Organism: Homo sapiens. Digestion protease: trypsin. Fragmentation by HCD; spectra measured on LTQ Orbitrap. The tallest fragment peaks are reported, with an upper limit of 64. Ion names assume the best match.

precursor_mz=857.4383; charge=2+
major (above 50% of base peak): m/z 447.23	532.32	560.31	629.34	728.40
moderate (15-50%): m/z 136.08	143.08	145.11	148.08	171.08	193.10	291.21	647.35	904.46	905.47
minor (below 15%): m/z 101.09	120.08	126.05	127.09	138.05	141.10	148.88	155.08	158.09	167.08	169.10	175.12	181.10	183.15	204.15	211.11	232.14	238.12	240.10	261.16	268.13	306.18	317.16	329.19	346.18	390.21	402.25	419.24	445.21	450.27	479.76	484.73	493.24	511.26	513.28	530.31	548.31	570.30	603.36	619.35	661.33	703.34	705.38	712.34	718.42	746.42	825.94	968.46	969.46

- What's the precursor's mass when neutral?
  It is 1712.862 Da, since (m/z − 1.00728) × 2 gives that value.

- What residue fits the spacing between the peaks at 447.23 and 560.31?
  Observed 113.08, residue mass 113.08, matched to leucine or isoleucine (L/I).

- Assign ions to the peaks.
  y1 +R 175.12; y3 +GP 329.19; y5 +PS 513.28; y6 +G 570.30; y10 968.46; y10²⁺ 484.73; b1 +[iTRAQ4plex]-S 232.14; b3 +TG 390.21; b4 +G 447.23; b5 +I 560.31; b6 +S 647.35; b7 +V 746.42; y1-NH3 158.09; y10-CH4SO 904.46; b6-H2O 629.34; b7-H2O 728.40; a1 204.15; a4 419.24; a5 532.32; a6 619.35; a7 718.42; cleaved tag 145.11; y10-CH4SO isotope 905.47

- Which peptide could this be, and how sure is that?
  [iTRAQ4plex]-STGGISVPGPM[Oxidation]GPSGPR
Confidence: 98%
Lower-ranked matches: none in contention

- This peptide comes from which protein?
  Collagen alpha-1(I) chain (COL1A1, P02452), residues 171 to 187.

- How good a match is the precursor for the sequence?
  The calculated m/z is 857.4392, so the error is -1.0 ppm.

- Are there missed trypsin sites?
  No.

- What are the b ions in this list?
  b1, b3, b4, b5, b6 and b7.